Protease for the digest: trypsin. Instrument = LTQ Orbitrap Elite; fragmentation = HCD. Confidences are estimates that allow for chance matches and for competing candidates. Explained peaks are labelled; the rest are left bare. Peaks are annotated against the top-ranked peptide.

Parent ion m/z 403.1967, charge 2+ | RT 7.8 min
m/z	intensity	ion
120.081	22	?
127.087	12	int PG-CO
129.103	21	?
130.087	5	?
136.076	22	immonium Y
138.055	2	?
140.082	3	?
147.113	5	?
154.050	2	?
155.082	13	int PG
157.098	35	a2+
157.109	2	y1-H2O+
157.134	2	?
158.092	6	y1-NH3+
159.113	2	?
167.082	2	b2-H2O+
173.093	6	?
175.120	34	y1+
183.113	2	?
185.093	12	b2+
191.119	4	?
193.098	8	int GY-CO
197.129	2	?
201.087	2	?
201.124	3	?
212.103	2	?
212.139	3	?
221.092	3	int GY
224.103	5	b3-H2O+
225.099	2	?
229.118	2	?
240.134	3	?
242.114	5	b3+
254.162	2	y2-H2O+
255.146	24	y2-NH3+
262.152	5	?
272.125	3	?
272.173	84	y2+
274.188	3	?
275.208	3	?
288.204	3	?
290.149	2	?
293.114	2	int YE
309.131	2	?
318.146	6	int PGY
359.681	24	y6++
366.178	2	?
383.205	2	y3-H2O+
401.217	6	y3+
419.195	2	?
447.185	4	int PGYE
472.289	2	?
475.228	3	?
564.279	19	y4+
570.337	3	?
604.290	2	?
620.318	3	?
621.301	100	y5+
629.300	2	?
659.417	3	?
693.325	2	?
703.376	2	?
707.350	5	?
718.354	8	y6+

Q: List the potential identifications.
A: SPGYEPR
How sure: 99%

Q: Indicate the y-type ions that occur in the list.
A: y1, y2, y3, y4, y5 and y6.

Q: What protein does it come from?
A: Zinc finger protein 768 (ZNF768, Q9H5H4), residues 125 to 131.

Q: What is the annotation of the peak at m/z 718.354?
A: The peak at m/z 718.354 comes from y6+, that is, the last 6 residues (PGYEPR), charge 1+.

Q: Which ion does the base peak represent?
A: The identity of the m/z 621.301 peak is y5+: the last 5 residues (GYEPR), charge 1+.